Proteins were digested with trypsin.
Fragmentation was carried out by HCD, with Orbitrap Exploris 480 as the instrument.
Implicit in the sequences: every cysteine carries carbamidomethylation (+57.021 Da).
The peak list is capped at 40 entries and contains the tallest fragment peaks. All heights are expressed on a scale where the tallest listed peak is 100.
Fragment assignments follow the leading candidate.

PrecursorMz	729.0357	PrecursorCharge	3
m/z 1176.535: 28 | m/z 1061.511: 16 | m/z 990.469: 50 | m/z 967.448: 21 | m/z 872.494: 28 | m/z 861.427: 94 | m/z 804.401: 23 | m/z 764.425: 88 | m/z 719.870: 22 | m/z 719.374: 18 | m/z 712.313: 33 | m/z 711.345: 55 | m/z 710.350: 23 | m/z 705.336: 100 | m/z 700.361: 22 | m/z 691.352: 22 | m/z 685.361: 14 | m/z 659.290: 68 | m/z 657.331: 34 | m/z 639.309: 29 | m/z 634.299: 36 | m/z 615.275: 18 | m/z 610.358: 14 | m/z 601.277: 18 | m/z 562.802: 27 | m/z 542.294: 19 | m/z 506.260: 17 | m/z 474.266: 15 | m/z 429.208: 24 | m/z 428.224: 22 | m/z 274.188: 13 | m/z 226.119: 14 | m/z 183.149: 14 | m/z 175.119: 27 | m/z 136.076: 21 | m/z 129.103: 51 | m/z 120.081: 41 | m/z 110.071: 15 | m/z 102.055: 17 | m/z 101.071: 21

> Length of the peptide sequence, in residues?
A total of 21 residues.

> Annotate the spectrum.
101.071 imm(Q), 102.055 imm(E), 175.119 y1, 183.149 a2, 274.188 y2, 474.266 y4, 562.802 b11^2, 634.299 y5, 691.352 b14^2, 705.336 y6, 804.401 y7, 861.427 y8, 990.469 y9, 1061.511 y10, 1176.535 y11

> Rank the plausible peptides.
1) LPADKAATLQDAEGVACAEVR (0.99)

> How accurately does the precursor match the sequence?
The mass error is +0.4 ppm, as the calculated m/z is 729.0354.

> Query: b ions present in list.
b11 and b14.